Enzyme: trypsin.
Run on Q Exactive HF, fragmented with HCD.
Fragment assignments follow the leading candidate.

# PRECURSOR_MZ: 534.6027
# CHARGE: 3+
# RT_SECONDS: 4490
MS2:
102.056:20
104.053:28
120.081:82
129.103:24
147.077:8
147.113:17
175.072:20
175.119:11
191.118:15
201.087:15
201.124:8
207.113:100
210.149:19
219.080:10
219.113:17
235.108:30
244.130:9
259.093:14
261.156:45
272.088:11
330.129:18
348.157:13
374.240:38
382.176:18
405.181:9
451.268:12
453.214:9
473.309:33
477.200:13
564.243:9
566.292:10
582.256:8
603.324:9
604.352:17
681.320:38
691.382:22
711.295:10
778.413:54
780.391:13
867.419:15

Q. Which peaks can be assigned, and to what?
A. 147.11 -> y1+ +K, 261.16 -> y2+ +N, 374.24 -> y3+ +L, 473.31 -> y4+ +V, 604.35 -> y5+ +M, 691.38 -> y6+ +S, 778.41 -> y7+ +S, 235.11 -> b2+ +SF, 382.18 -> b3+ +F, 453.21 -> b4+ +A, 582.26 -> b5+ +E, 711.30 -> b6+ +E, 129.10 -> y1-H2O+, 244.13 -> y2-NH3+, 566.29 -> y10-H2O++, 564.24 -> b5-H2O+, 207.11 -> a2+, 147.08 -> int(SS-CO), 175.07 -> int(SS), 191.12 -> int(FA-CO), 201.09 -> int(AE), 201.12 -> int(IS), 219.08 -> int(SM), 219.11 -> int(FA), 259.09 -> int(EE), 330.13 -> int(AEE), 348.16 -> int(FAE), 405.18 -> int(SSMV), 477.20 -> int(FAEE), 102.06 -> E immonium, 104.05 -> M immonium, 120.08 -> F immonium

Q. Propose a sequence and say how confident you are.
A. SFFAEEISSMVLNK
Match confidence: confident
Competing matches: nothing close

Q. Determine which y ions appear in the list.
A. y1, y2, y3, y4, y5, y6 and y7.

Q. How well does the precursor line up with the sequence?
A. A theoretical m/z of 534.6008 puts the error at +3.5 ppm.